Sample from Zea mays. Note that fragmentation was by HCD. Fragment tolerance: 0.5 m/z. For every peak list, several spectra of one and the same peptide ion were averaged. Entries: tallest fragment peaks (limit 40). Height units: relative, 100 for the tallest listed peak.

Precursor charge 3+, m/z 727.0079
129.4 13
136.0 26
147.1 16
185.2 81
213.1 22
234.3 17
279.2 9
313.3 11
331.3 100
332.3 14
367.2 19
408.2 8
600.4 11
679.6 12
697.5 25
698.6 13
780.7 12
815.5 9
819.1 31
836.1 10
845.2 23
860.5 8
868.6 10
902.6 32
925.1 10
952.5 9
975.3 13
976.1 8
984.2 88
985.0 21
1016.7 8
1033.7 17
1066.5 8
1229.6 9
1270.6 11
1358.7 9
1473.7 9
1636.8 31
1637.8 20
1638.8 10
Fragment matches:
- y1, 147.1
- y2, 234.3
- y3, 331.3
- y6, 600.4
- y7, 697.5
- y8, 860.5
- y9, 1016.7
- y13^2, 780.7
- y14^2, 845.2
- y15^2, 902.6
- y16^2, 984.2
- y17^2, 1033.7
- b2, 213.1
- b15^2, 925.1
- y3-H2O, 313.3
- y14-H2O^2, 836.1
- y16-H2O^2, 975.3
- a2, 185.2
- immonium Y, 136.0
- y7 isotope, 698.6
Proposed sequence: IVYDEYNHERYPPGDPSK (firm, 99%)
Modified residues: none | Elemental formula: C98H139N25O32 | Backbone bonds with an ion: 12 of 17